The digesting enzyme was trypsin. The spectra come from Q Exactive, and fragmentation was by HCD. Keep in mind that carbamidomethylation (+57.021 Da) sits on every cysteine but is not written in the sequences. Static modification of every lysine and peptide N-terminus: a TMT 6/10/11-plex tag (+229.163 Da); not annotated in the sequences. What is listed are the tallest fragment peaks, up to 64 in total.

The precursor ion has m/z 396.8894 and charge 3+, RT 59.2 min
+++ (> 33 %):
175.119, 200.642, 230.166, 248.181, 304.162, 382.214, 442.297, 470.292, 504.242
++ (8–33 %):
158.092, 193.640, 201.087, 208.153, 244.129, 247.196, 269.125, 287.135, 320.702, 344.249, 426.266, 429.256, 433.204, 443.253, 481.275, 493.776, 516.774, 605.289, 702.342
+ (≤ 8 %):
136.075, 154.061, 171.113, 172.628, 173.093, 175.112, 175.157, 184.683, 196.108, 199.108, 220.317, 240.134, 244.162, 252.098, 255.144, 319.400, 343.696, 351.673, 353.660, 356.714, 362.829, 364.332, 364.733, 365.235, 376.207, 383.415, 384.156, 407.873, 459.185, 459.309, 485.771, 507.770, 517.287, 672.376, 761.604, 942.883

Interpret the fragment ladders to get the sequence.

The 3+ precursor at m/z 396.8894 corresponds to a neutral mass of 1187.646 Da.

y series, C-terminal end first, starting from the mass of water plus a proton (19.018):
y1 175.119: +156.101 = R
y2 304.162: +129.043 = E
y3 433.204: +129.042 = E
y4 504.242: +71.038 = A
y5 605.289: +101.047 = T
y6 702.342: +97.053 = P
The gap from the last y ion to the whole peptide (MH+) is 486.31, which corresponds to possibly R + T, after taking off the terminal +229.16

Together the steps give <486.31>PTAEER, with each open stretch written as its mass.

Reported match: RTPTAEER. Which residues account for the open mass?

486.31 Da is [+229.1629]-RT, whose residues add up to 486.312.
Peptide mass: 1187.646 Da (calculated).

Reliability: high
Ions assigned: 158.09 y1-NH3; 171.11 int TP-CO; 173.09 int TA; 175.12 y1; 193.64 b1 2+; 199.11 int TP; 201.09 int AE; 244.16 b2 2+; 287.14 y2-NH3; 304.16 y2; 351.67 y6 2+; 433.20 y3; 443.25 b6 2+; 470.29 b2-NH3; 504.24 y4; 507.77 b7 2+; 605.29 y5; 702.34 y6